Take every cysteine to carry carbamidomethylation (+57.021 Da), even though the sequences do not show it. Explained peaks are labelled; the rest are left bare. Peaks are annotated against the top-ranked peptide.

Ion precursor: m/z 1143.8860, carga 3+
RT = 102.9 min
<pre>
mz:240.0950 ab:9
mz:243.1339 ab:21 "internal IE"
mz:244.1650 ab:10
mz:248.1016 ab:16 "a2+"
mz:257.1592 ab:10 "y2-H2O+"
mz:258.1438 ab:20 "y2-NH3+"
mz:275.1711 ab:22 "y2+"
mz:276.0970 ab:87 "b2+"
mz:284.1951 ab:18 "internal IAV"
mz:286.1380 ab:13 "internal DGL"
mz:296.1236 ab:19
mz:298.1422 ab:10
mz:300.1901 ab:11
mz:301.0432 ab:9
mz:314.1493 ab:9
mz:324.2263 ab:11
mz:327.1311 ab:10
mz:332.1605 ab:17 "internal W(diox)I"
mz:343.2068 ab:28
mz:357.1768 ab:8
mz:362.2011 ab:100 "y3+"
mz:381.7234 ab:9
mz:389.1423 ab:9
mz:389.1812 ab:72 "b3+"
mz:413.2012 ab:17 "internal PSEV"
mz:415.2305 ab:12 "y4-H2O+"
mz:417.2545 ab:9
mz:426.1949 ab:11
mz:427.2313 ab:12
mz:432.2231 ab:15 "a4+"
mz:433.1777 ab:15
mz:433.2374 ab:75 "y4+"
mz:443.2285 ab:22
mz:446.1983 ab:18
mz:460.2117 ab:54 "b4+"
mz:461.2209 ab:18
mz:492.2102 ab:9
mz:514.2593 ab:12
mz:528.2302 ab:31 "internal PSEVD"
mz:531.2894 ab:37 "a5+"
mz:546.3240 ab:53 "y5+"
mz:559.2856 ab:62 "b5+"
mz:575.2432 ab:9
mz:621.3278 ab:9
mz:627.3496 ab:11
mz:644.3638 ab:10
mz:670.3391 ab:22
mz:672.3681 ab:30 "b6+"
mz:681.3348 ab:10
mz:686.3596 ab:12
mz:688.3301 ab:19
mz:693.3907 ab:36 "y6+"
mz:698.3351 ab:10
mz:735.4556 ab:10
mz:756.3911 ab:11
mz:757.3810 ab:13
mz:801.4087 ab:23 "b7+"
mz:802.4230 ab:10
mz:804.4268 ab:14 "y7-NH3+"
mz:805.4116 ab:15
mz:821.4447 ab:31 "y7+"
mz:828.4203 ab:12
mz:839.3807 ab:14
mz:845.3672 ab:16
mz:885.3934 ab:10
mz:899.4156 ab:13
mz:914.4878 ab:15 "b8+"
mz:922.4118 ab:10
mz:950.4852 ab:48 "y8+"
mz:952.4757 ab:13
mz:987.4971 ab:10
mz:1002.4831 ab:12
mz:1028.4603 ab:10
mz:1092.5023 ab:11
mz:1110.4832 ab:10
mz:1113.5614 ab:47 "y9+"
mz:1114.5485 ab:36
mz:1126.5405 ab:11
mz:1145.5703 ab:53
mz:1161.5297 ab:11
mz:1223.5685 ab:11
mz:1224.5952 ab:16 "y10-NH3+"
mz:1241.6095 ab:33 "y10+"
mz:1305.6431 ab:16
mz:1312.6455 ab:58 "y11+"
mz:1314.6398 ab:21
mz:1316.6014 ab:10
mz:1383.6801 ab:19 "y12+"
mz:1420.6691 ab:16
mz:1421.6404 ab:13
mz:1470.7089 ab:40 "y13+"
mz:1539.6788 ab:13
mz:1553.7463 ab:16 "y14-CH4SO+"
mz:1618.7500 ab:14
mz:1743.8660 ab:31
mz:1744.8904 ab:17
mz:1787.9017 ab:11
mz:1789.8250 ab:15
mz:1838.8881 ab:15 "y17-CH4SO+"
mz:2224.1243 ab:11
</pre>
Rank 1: GW(diox)IAVIELSNPSEVDGLM(ox)SAAQYEQFLASQK
Conf.: 85%
Lower-ranked matches: something else - 15%
Modified residues: dioxidation on W2 and oxidation on M18
Elemental formula: C151H233N37O52S
Monoisotopic mass: 3428.6446 Da
Error: -2.5 ppm
Intensity explained: 57%
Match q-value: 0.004
Measured neutral mass: 3428.636 Da
Stretches of unproven order: G1-W2, S9-M18, Q30-K31

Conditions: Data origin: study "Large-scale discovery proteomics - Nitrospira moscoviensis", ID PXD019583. Taxon: Nitrospira moscoviensis. The sample: run type: fraction series; strain: M-1; genome: NZ_CP011801.1; material: cells; medium: NOB mineral salts medium with nitrite; setting: membrane bioreactor, steady state; extract: soluble protein fraction, high pH reversed-phase fractionated; fraction: high pH fraction 6. Peptides were generated by digestion with trypsin. Note that the instrument was Q Exactive.